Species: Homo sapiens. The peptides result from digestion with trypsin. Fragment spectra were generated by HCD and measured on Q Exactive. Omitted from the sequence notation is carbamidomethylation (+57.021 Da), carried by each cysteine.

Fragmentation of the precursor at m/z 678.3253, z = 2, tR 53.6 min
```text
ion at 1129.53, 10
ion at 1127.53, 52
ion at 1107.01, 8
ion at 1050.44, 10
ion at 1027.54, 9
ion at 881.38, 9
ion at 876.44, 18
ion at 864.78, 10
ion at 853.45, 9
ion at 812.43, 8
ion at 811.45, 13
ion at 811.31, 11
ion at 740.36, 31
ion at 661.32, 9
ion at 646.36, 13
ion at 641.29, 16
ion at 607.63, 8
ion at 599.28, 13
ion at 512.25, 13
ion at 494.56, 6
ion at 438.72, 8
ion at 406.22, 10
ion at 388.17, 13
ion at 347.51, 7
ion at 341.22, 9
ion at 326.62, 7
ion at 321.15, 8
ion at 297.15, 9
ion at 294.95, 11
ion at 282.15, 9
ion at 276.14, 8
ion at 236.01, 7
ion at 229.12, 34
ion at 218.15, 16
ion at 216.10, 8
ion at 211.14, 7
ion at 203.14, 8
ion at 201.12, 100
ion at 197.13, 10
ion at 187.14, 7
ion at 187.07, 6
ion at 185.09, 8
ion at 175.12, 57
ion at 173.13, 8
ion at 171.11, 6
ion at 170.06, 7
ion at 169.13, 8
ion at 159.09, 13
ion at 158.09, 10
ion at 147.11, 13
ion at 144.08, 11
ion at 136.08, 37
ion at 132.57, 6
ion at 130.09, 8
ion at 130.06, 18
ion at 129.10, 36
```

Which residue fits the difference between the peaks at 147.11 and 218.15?
The peaks are 71.04 apart, matching alanine (A) with residue mass 71.04.

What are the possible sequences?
{"DLGGCLVEYMAK": 0.99}

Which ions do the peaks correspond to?
129.10 y1-H2O, 130.09 y1-NH3, 136.08 Y immonium, 147.11 y1, 201.12 a2, 218.15 y2, 229.12 b2, 388.17 internal LGGC, 512.25 y4, 641.29 y5, 740.36 y6, 853.45 y7, 1127.53 y10

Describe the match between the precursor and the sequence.
Error in ppm: +7.3 (calculated m/z 678.3203).

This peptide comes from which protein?
Phakinin (BFSP2, Q13515), residues 110 to 121.

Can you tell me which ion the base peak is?
The peak at m/z 201.12 belongs to a2, i.e. the first 2 residues (DL), charge 1+, minus CO.

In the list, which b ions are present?
b2.